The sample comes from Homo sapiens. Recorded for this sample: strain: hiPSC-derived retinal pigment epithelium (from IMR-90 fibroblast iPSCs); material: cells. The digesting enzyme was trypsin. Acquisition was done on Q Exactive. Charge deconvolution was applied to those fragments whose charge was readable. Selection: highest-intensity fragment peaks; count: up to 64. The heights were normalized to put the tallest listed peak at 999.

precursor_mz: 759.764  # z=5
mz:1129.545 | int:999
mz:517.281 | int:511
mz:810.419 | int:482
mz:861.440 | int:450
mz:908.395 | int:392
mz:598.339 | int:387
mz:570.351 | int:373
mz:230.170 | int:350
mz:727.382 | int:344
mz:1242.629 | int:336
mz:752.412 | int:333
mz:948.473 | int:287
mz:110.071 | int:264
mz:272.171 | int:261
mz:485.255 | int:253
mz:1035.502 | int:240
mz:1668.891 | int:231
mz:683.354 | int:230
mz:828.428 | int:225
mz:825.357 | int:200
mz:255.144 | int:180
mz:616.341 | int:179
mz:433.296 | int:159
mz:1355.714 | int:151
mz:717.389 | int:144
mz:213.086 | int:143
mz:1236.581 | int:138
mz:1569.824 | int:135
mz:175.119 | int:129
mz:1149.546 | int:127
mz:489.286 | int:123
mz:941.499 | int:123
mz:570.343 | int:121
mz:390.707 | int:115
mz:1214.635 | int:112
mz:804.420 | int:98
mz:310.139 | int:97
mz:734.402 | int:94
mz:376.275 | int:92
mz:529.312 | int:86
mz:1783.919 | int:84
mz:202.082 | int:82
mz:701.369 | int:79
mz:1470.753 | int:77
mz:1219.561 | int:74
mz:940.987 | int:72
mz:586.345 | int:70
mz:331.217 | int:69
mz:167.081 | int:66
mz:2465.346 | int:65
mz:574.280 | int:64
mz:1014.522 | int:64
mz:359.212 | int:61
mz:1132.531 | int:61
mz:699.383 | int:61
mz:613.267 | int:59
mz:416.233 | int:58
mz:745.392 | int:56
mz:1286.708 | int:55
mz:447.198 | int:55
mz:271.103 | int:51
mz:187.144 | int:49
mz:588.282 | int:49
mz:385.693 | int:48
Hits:
1. (tmt)-TGEPS(ph)PPHDILHEPPDVVS(ph)DDEK(tmt)DHGK(tmt) (prob. 99%)
Calculated mass: 3793.7846 Da
Matched intensity: 42%
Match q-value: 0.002
Precursor neutral mass: 3793.784 Da
Order taken from the database: G2-E3, P4-S19, E22-D24
Annotated peaks: 110.071 is imm. H; 230.170 is cleaved tag; 310.139 is internal PPD; 331.217 is b1+; 376.275 is y1+; 433.296 is y2+; 447.198 is internal PPHD; 489.286 is a3+; 517.281 is b3+; 570.351 is y3+; 586.345 is y6++; 683.354 is b5-H3PO4+; 701.369 is y8++; 940.987 is y13-H3PO4++; 1014.522 is b8-H3PO4+; 1129.545 is b9-H3PO4+; 1242.629 is b10-H3PO4+; 1286.708 is y7+; 1355.714 is b11-H3PO4+; 1470.753 is y9-H3PO4+; 1569.824 is y10-H3PO4+; 1668.891 is y11-H3PO4+; 1783.919 is y12-H3PO4+